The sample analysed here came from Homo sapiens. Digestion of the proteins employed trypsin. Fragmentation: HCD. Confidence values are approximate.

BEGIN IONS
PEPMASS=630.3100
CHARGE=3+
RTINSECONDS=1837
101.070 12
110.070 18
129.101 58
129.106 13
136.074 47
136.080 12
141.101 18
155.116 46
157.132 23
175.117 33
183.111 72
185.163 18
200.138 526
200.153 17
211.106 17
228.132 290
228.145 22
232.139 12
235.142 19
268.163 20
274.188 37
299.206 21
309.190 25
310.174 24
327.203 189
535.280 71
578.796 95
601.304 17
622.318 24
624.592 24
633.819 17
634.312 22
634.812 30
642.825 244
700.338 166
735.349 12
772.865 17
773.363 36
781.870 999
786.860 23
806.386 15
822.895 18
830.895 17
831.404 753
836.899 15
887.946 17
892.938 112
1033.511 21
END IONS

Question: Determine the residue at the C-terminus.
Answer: Residue: arginine (R).

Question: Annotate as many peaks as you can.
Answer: y1 +R = 175.117; y2 +G = 232.139; y7 = 601.304; y11²⁺ = 535.280; y12²⁺ +S = 578.796; y13²⁺ +Q = 642.825; y14²⁺ +D = 700.338; y15²⁺ +Y = 781.870; y16²⁺ +V = 831.404; y17²⁺ +L = 887.946; b2 +NL = 228.132; b3 +V = 327.203; y13-H2O²⁺ = 633.819; y13-NH3²⁺ = 634.312; y15-H2O²⁺ = 772.865; y15-NH3²⁺ = 773.363; y16-NH3²⁺ = 822.895; b2-NH3 = 211.106; b3-H2O = 309.190; b3-NH3 = 310.174; a2 = 200.138; a3 = 299.206; imm. Q = 101.070; imm. Y = 136.074; y13-NH3²⁺ 13C = 634.812

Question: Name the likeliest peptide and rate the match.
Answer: NLVYDQSPNRTGGPASGR
Est. probability: 0.90
Next best: nothing close

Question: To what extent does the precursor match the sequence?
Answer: By calculation the m/z is 630.3135, which means an error of -5.6 ppm.

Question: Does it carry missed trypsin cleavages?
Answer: 1 found, after R10.

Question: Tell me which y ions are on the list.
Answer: y1, y2, y7, y11, y12, y13, y14, y15, y16 and y17.

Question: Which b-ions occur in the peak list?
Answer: b2 and b3.